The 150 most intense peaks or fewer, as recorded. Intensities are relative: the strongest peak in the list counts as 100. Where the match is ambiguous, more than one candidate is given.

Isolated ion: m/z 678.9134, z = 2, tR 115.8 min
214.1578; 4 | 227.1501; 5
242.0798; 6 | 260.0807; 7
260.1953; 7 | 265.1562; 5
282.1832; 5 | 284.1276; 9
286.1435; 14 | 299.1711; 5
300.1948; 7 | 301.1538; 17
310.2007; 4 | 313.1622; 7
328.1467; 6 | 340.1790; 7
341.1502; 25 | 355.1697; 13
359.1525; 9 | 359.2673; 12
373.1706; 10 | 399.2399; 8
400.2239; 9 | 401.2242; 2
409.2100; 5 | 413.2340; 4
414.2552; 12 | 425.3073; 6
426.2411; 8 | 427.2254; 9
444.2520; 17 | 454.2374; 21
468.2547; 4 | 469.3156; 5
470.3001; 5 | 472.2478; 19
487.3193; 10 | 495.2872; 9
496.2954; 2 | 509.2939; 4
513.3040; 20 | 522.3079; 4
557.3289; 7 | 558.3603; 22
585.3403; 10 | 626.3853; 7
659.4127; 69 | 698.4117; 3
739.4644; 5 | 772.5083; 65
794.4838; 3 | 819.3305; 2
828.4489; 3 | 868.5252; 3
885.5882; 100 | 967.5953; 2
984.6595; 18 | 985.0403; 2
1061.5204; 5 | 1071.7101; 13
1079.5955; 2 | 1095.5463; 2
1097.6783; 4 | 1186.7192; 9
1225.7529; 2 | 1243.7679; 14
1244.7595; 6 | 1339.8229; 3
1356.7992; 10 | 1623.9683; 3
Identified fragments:
260.1953 y2 +LK
359.2673 y3 +V
487.3193 y4 +Q
558.3603 y5 +A
659.4127 y6 +T
772.5083 y7 +I
885.5882 y8 +L
984.6595 y9 +V
1186.7192 y11 +DS
286.1435 b3 +IGD
373.1706 b4 +S
472.2478 b5 +V
698.4117 b7 +LI
469.3156 y4-H2O
470.3001 y4-NH3
585.3403 y11-NH3++
355.1697 b4-H2O
454.2374 b5-H2O
1079.5955 b11-H2O
282.1832 internal SVL-H2O
299.1711 internal AQV
300.1948 internal SVL
301.1538 internal TAQ
400.2239 internal TAQV
401.2242 internal TAQV isotope
Likeliest peptide: IGDSVLITAQVLK (firm)
PTMs: none | Precursor error: +7.2 ppm | Bond coverage: 10 of 12 | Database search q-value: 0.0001 | Source protein: Acyl-coenzyme A thioesterase 13 (acot13.S, A9ULW5) | Residues: 97-109 | Organism: Xenopus laevis | Precursor neutral mass: 1355.812 Da

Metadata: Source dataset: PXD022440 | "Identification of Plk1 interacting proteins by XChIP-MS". Biological source: Xenopus laevis. Proteins were digested with trypsin. Analysis was carried out on TripleTOF 4600.